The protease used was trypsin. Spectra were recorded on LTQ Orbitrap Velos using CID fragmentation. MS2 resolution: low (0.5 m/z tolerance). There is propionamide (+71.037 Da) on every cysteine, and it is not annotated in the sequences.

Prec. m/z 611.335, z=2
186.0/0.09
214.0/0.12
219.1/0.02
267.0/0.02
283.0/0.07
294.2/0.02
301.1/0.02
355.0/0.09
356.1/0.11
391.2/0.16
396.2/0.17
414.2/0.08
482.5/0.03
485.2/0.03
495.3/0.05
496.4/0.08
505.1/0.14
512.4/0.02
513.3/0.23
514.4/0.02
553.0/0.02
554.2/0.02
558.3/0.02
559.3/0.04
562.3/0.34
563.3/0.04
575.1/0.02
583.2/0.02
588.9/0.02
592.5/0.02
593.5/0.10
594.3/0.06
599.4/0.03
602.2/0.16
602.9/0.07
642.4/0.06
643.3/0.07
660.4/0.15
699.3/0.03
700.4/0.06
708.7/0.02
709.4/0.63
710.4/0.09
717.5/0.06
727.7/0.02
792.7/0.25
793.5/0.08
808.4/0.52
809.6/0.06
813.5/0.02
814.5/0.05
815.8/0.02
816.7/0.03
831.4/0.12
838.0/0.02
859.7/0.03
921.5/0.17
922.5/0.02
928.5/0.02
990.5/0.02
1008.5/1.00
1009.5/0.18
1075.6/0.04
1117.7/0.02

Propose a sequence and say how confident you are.
NVSLVFGNPFK (0.99)

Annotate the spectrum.
y2 = 294.2; y3 = 391.2; y5 = 562.3; y6 = 709.4; y7 = 808.4; y8 = 921.5; y9 = 1008.5; y10^2 = 554.2; b2 = 214.0; b3 = 301.1; b4 = 414.2; b5 = 513.3; b6 = 660.4; b7 = 717.5; b8 = 831.4; b9 = 928.5; b10 = 1075.6; y9-H2O = 990.5; b3-H2O = 283.0; b4-H2O = 396.2; b5-H2O = 495.3; b6-H2O = 642.4; b6-NH3 = 643.3; b7-H2O = 699.3; b7-NH3 = 700.4; b8-NH3 = 814.5; a2 = 186.0; a5 = 485.2; y4 or y9^2 = 505.1; p-H2O^2 = 602.2; b5 iso1 = 514.4; y5 iso1 = 563.3; y6 iso1 = 710.4; y7 iso1 = 809.6; y8 iso1 = 922.5; y9 iso1 = 1009.5

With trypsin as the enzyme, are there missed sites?
None.

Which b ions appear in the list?
b2, b3, b4, b5, b6, b7, b8, b9 and b10.

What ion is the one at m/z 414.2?
m/z 414.2 is b4: the first 4 residues (NVSL), charge 1+.